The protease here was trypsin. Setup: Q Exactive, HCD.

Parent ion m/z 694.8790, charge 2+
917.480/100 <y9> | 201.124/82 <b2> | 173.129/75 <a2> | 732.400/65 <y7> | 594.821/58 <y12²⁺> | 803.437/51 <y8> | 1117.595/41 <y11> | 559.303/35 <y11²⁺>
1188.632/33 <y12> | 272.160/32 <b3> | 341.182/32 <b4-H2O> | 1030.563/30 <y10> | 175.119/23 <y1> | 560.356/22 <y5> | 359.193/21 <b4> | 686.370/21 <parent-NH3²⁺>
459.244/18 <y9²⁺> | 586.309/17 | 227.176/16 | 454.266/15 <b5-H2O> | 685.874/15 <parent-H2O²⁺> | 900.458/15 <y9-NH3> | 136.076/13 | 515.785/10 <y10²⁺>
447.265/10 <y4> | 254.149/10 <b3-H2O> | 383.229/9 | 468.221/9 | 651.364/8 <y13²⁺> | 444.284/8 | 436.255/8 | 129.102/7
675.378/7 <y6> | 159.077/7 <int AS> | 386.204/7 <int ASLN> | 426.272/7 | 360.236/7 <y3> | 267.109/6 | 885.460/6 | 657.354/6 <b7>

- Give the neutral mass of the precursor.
  1387.743 Da, found by subtracting 1.00728 from the m/z and multiplying the difference by 2.

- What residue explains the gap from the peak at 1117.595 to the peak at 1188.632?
  They sit 71.037 apart, and that matches alanine (A) (residue mass 71.037).

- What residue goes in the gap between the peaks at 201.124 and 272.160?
  The separation is 71.036, consistent with alanine (A) at residue mass 71.037.

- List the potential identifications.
  1. SLASLNAGDLSGKR: 0.99

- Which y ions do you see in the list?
  y1, y3, y4, y5, y6, y7, y8, y9, y10, y11, y12 and y13.

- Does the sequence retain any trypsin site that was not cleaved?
  Cleavage did not occur after K13; the total is 1.

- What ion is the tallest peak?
  The peak at m/z 917.480 is assigned to y9, which represents the last 9 residues (NAGDLSGKR), charge 1+.